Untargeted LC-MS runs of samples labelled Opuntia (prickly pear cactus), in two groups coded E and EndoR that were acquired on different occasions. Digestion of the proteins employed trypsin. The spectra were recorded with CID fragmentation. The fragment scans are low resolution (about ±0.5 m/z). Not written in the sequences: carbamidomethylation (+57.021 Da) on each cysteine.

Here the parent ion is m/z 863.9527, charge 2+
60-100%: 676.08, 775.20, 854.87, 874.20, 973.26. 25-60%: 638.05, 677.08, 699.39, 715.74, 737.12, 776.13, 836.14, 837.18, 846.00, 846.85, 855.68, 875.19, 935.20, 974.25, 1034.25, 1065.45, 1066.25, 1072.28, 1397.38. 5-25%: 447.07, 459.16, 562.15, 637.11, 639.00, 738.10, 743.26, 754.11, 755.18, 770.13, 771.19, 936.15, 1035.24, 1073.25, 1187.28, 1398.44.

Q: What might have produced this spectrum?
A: QNSPLDVVVVNDSGGVK [very strong]

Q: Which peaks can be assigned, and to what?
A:
| m/z | ion |
|---|---|
| 854.87 | prec-H2O++ |
| 676.08 | y7 |
| 874.20 | y9 |
| 775.20 | y8 |
| 973.26 | y10 |
| 875.19 | y9 13C |
| 836.14 | b8-NH3 |
| 974.25 | y10 13C |
| 776.13 | y8 13C |
| 737.12 | b7-NH3 |
| 677.08 | y7 13C |
| 1072.28 | y11 |
| 638.05 | b6-NH3 |
| 1397.38 | y14 |
| 699.39 | y14++ |
| 1034.25 | b10-NH3 |
| 738.10 | b7-NH3 13C |
| 1398.44 | y14 13C |
| 1073.25 | y11 13C |
| 447.07 | y5 |
| 1187.28 | y12 |
| 637.11 | b6-H2O |
| 639.00 | b6-NH3 13C |
| 562.15 | y6 |
| 754.11 | b7 |
| 1035.24 | b10-NH3 13C |

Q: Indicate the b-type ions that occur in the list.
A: b7.

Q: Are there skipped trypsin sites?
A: No missed cleavages.